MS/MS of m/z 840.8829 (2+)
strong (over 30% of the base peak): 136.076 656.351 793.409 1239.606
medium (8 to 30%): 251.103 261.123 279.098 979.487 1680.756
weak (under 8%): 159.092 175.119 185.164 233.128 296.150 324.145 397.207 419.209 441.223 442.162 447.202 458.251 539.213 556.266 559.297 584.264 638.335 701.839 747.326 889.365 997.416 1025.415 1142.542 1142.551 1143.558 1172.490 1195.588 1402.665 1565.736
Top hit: DYYPYWHPTPWR (confidence 99%)
Modifications: none; Monoisotopic mass: 1679.7521 Da; Cleavages seen: 10 of 11; Protein match: Protein DD3-3 (NEMVEDRAFT_v1g100529, A7S197); Position in protein: 174-185; Organism: Nematostella vectensis; Neutral mass: 1679.751 Da; Residues the ladder does not order: P10-W11
Annotated peaks: 136.076 is immonium Y, 159.092 is immonium W, 175.119 is y1, 233.128 is internal YP-CO, 251.103 is a2, 261.123 is internal YP, 279.098 is b2, 296.150 is internal WH-CO, 324.145 is internal WH, 397.207 is y6++, 441.223 is y3-NH3, 442.162 is b3, 447.202 is internal PYW, 458.251 is y3, 539.213 is b4, 559.297 is y4, 584.264 is internal PYWH, 638.335 is y5-H2O, 656.351 is y5, 701.839 is y10++, 793.409 is y6, 979.487 is y7, 997.416 is a7, 1025.415 is b7, 1142.551 is y8, 1143.558 is y8 iso1, 1239.606 is y9, 1402.665 is y10, 1565.736 is y11, 1680.756 is parent

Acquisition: The biological material was derived from Nematostella vectensis. Enzyme: trypsin. Spectrometer: Q Exactive. Charge deconvolution was applied to those fragments whose charge was readable.